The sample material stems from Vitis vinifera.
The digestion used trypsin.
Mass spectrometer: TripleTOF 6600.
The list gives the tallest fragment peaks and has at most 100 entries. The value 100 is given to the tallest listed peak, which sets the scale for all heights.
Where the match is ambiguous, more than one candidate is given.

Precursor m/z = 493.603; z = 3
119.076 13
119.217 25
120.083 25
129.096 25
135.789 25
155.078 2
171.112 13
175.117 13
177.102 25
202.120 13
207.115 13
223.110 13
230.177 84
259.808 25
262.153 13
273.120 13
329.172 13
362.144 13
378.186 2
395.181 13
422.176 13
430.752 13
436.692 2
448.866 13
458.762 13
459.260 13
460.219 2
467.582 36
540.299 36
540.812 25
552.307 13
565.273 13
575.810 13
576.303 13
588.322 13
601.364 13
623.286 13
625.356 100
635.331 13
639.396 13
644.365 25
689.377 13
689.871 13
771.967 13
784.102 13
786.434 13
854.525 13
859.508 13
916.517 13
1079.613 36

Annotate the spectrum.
{"y1": 175.12, "a2": 202.12, "b3": 329.17, "y8++": 458.76, "y8++ 13C": 459.26, "y9++": 540.30, "y10++": 575.81, "y10++ 13C": 576.30, "y11++": 625.36, "y5": 644.37, "y12++": 689.38, "y12++ 13C": 689.87, "y7": 859.51, "y8": 916.52, "y9": 1079.61}

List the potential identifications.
{"TQVAYGSKNEIIR": "99%"}

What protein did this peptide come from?
Sedoheptulose-1,7-bisphosphatase, chloroplastic (VitviT2T_019358, A0ABY9D0U3), residues 360 to 372 (not unique: other genes encoding it, 3).